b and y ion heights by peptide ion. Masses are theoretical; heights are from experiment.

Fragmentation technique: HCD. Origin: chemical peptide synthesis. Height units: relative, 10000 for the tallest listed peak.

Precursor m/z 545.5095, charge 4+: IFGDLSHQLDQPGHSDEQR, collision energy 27
261.160: I = 900 [b2]
303.178: I = 500 [y2]
386.173: I = 300 [y6^2]
432.220: I = 200 [y3]
433.208: I = 200 [b4]
463.210: I = 1100 [y8^2]
516.238: I = 400 [y13^3]
527.239: I = 600 [y9^2]
546.292: I = 2300 [b5]
547.247: I = 100 [y4]
582.943: I = 700 [y15^3]
583.273: I = 500 [b16^3]
584.753: I = 200 [y10^2]
621.286: I = 400 [y16^3]
634.279: I = 1000 [y5]
640.293: I = 10000 [y17^3]
641.295: I = 2200 [y11^2]
689.316: I = 7300 [y18^3]
705.324: I = 300 [y12^2]
771.338: I = 200 [y6]
773.853: I = 300 [y13^2]
817.369: I = 300 [y14^2]
828.359: I = 100 [y7]
925.412: I = 300 [y8]

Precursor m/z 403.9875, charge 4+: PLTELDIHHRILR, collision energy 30
175.119: I = 2400 [y1]
211.144: I = 1899 [b2]
277.840: I = 2900 [y6^3]
279.198: I = 500 [y4^2]
288.203: I = 400 [y2]
312.192: I = 800 [b3]
315.535: I = 2400 [y7^3]
347.727: I = 7002 [y5^2]
353.877: I = 100 [y8^3]
391.572: I = 400 [y9^3]
401.287: I = 600 [y3]
416.257: I = 7998 [y6^2]
441.234: I = 1600 [b4]
468.269: I = 600 [y11^3]
472.799: I = 8101 [y7^2]
530.312: I = 6802 [y8^2]
554.318: I = 200 [b5]
586.854: I = 10000 [y9^2]
651.375: I = 6499 [y10^2]
669.345: I = 1300 [b6]
694.447: I = 300 [y5]
701.899: I = 5200 [y11^2]
782.429: I = 400 [b7]

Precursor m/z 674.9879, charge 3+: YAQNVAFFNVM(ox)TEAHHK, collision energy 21
147.113: I = 100 [y1]
235.108: I = 2700 [b2]
284.172: I = 300 [y2]
363.166: I = 1300 [b3]
421.231: I = 200 [y3]
477.209: I = 700 [b4]
484.735: I = 100 [y8^2]
492.268: I = 200 [y4]
541.756: I = 200 [y9^2]
576.278: I = 2200 [b5]
615.290: I = 1200 [y10^2]
621.310: I = 300 [y5]
647.315: I = 300 [b6]
688.824: I = 2000 [y11^2]
722.358: I = 200 [y6]
724.343: I = 10000 [y12^2]
773.877: I = 2000 [y13^2]
794.383: I = 100 [b7]
830.899: I = 4600 [y14^2]
869.393: I = 300 [y7]
870.396: I = 200 [b15^2]
894.928: I = 3999 [y15^2]
930.446: I = 1400 [y16^2]

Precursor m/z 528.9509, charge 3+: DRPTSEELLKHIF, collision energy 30
166.086: I = 4651 [y1]
272.135: I = 1163 [b2]
279.170: I = 1860 [y2]
329.208: I = 1163 [y5^2]
343.659: I = 465 [b6^2]
385.750: I = 1628 [y6^2]
408.180: I = 1163 [b7^2]
416.229: I = 2559 [y3]
450.271: I = 1163 [y7^2]
464.722: I = 465 [b8^2]
470.236: I = 1395 [b4]
514.792: I = 698 [y8^2]
544.324: I = 3022 [y4]
557.268: I = 2559 [b5]
653.841: I = 10000 [b11^2]
657.408: I = 3022 [y5]
686.310: I = 6045 [b6]
710.383: I = 5117 [b12^2]
770.492: I = 1628 [y6]
815.353: I = 7207 [b7]
899.535: I = 698 [y7]
928.437: I = 1860 [b8]
1169.616: I = 2325 [b10]

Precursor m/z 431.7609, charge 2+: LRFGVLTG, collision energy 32
177.087: I = 6602 [y2]
270.192: I = 800 [b2]
290.171: I = 200 [y3]
394.245: I = 500 [b7^2]
417.261: I = 200 [b3]
474.282: I = 1801 [b4]
573.351: I = 10000 [b5]
686.435: I = 7998 [b6]

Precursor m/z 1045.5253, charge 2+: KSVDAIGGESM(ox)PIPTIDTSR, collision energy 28
175.119: I = 400 [y1]
315.203: I = 400 [b3]
363.199: I = 3000 [y3]
430.230: I = 3201 [b4]
478.226: I = 2000 [y4]
501.267: I = 1100 [b5]
591.310: I = 300 [y5]
614.351: I = 3799 [b6]
671.372: I = 900 [b7]
692.357: I = 300 [y6]
728.394: I = 400 [b8]
789.410: I = 10000 [y7]
857.436: I = 1700 [b9]
944.468: I = 800 [b10]
981.478: I = 900 [y19^2]
999.547: I = 5000 [y9]
1091.504: I = 1600 [b11]
1146.582: I = 300 [y10]
1233.614: I = 1200 [y11]
1301.641: I = 3101 [b13]
1362.657: I = 300 [y12]
1419.678: I = 800 [y13]
1476.700: I = 2900 [y14]
1589.784: I = 400 [y15]
1660.821: I = 400 [y16]

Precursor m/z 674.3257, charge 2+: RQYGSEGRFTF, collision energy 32
166.086: I = 3899 [y1]
267.134: I = 4299 [y2]
285.167: I = 1200 [b2]
467.728: I = 9302 [b8^2]
541.262: I = 2100 [b9^2]
591.786: I = 4099 [b10^2]
592.284: I = 10000 [b5]
627.325: I = 6802 [y5]
721.326: I = 6099 [b6]
778.348: I = 1801 [b7]
843.400: I = 1500 [y7]
900.421: I = 3000 [y8]
1063.484: I = 5200 [y9]
1191.543: I = 4199 [y10]

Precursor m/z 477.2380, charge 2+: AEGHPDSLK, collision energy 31
147.113: I = 6099 [y1]
201.087: I = 600 [b2]
260.197: I = 900 [y2]
347.229: I = 1801 [y3]
348.687: I = 700 [y6^2]
377.198: I = 2800 [y7^2]
395.167: I = 2800 [b4]
441.719: I = 800 [y8^2]
559.309: I = 10000 [y5]
694.279: I = 500 [b7]
753.389: I = 6201 [y7]